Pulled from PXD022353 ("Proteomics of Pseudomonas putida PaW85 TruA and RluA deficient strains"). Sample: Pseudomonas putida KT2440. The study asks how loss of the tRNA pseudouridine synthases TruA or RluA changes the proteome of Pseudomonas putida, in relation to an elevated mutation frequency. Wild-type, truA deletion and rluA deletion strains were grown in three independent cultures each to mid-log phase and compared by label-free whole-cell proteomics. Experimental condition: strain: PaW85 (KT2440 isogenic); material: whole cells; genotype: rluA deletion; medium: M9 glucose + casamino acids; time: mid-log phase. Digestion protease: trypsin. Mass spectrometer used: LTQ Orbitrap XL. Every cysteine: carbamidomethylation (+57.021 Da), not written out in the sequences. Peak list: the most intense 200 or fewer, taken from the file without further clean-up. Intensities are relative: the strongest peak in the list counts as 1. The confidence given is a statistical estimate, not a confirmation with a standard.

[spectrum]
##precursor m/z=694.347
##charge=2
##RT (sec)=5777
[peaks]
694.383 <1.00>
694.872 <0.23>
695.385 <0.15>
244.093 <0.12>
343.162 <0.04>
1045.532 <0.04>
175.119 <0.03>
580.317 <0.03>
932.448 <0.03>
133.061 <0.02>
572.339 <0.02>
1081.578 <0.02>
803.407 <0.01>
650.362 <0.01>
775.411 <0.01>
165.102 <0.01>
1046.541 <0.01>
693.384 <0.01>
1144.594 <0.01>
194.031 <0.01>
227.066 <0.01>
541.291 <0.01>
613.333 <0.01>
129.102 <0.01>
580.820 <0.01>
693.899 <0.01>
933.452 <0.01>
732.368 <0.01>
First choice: DQVLEACPTLNK, probability 0.50; or DQVLEACPTINK, probability 0.50
The I/L forms fit the peaks equally well.
Explained peaks under the best match: 129.102: y1-H2O; 227.066: b2-NH3; 244.093: b2; 343.162: b3; 572.339: y5; 732.368: y6; 803.407: y7; 932.448: y8; 933.452: y8 iso1; 1045.532: y9; 1046.541: y9 iso1; 1144.594: y10